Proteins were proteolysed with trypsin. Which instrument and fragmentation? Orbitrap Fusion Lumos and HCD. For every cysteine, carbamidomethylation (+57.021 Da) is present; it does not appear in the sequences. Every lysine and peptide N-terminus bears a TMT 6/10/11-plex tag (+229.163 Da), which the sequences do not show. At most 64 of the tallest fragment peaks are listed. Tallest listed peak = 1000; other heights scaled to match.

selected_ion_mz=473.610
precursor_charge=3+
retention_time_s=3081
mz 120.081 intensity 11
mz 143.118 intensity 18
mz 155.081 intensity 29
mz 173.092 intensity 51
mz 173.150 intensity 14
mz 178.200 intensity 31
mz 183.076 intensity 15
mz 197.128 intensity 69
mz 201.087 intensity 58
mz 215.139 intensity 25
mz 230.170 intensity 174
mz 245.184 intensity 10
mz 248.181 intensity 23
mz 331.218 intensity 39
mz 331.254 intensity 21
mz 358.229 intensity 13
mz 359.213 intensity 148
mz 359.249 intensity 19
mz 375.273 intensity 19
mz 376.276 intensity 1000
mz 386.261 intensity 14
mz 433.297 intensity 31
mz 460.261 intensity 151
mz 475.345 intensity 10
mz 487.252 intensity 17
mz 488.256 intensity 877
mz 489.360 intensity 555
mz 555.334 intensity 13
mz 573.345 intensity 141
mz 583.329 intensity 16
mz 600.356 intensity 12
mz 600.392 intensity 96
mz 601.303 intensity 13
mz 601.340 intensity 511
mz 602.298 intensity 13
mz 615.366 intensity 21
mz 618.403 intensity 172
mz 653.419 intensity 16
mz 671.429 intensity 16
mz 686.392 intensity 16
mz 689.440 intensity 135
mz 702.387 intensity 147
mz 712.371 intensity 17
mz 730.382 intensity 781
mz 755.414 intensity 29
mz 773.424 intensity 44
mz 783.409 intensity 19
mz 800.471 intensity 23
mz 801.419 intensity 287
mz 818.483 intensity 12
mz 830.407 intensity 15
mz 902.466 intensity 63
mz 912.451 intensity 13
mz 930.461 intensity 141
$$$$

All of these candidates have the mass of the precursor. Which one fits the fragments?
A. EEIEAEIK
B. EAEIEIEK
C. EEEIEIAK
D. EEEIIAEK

A, EEIEAEIK. Matched b and y ions by option: 12 for A, 4 for B, 5 for C and 5 for D.

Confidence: very high, 99%
Fragment matches: {"376.28": "y1", "489.36": "y2", "245.18": "y2^2", "618.40": "y3", "689.44": "y4", "818.48": "y5", "359.21": "b1", "488.26": "b2", "601.34": "b3", "730.38": "b4", "801.42": "b5", "930.46": "b6", "359.25": "y1-NH3", "600.39": "y3-H2O", "671.43": "y4-H2O", "800.47": "y5-H2O", "583.33": "b3-H2O", "712.37": "b4-H2O", "783.41": "b5-H2O", "912.45": "b6-H2O", "331.22": "a1", "460.26": "a2", "573.35": "a3", "702.39": "a4", "773.42": "a5", "902.47": "a6", "173.09": "internal EA-CO", "183.08": "internal EA-H2O", "201.09": "internal EA", "230.17": "whole tag"}